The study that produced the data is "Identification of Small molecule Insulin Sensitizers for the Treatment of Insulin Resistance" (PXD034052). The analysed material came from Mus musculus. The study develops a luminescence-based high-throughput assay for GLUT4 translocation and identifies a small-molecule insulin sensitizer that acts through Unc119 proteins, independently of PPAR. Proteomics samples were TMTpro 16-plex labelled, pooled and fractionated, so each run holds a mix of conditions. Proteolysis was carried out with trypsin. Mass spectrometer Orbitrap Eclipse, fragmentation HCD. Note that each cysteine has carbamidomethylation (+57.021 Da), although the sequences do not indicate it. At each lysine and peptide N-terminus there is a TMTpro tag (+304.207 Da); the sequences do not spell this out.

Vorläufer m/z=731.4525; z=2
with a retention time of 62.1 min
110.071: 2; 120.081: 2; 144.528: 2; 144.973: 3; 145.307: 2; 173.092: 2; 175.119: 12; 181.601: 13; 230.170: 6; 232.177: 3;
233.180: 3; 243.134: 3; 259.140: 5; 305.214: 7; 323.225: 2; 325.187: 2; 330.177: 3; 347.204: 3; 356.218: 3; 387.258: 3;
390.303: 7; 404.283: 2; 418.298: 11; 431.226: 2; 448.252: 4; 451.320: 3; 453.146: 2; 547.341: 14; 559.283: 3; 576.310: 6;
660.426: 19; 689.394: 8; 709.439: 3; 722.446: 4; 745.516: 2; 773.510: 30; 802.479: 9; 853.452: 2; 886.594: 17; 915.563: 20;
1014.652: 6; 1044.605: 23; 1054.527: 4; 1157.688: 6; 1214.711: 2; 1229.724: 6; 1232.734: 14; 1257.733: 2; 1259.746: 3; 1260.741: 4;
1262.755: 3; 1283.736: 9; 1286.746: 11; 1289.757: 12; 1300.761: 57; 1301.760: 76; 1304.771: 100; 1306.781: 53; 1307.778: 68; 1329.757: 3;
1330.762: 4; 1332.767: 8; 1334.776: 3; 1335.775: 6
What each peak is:
| m/z | ion |
|---|---|
| 773.51 | b4 |
| 1044.61 | y9 |
| 915.56 | y8 |
| 660.43 | b3 |
| 886.59 | b5 |
| 547.34 | b2 |
| 175.12 | y1 |
| 418.30 | b1 |
| 802.48 | y7 |
| 689.39 | y6 |
| 390.30 | a1 |
| 305.21 | intact tag |
| 1014.65 | b6 |
| 576.31 | y5 |
| 259.14 | y2-NH3 |
| 722.45 | parent-H2O²⁺ |
| 448.25 | y4 |
| 559.28 | y5-NH3 |
| 347.20 | y3 |
| 356.22 | internal ELL |
| 330.18 | y3-NH3 |
| 431.23 | y4-NH3 |
| 745.52 | a4 |
Possible sequences:
  LELLIQTATR (99%)
Modifications: only the fixed ones
Monoisotopic mass: 1460.8887 Da
Explained intensity: 30%
Backbone bonds with an ion: 8 of 9
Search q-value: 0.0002
Protein's organism: Mus musculus
Cleavage: one end was not made by the enzyme
Residues whose order the peaks leave open: A8-T9